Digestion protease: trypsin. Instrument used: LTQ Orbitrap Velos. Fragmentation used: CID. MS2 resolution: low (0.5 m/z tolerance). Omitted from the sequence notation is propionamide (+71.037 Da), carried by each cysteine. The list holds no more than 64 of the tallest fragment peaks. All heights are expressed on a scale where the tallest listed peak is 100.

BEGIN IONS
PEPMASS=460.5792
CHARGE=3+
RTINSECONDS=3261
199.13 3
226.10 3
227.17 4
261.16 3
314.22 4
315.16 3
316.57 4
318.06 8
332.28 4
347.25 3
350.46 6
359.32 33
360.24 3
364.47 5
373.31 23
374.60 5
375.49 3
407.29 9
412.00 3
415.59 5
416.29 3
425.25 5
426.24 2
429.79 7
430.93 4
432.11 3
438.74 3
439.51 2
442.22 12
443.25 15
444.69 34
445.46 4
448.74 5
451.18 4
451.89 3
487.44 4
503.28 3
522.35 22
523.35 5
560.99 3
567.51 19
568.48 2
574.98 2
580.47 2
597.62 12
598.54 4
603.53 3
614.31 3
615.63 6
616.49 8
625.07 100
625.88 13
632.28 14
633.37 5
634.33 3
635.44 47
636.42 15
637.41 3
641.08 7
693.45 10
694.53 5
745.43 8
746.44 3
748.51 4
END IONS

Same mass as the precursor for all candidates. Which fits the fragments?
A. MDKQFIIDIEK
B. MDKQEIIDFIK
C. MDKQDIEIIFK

B
Looking at matched b and y ions, we get 6 for A, 19 for B and 9 for C.

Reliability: very high
Identified fragments:
318.06	y5²⁺
347.25	a3
373.31	b6²⁺
407.29	y3
503.28	b4
522.35	y4
523.35	y4 isotope
567.51	y9²⁺
625.07	y10²⁺
632.28	b5
633.37	b5 isotope
635.44	y5
636.42	y5 isotope
745.43	b6
746.44	b6 isotope
748.51	y6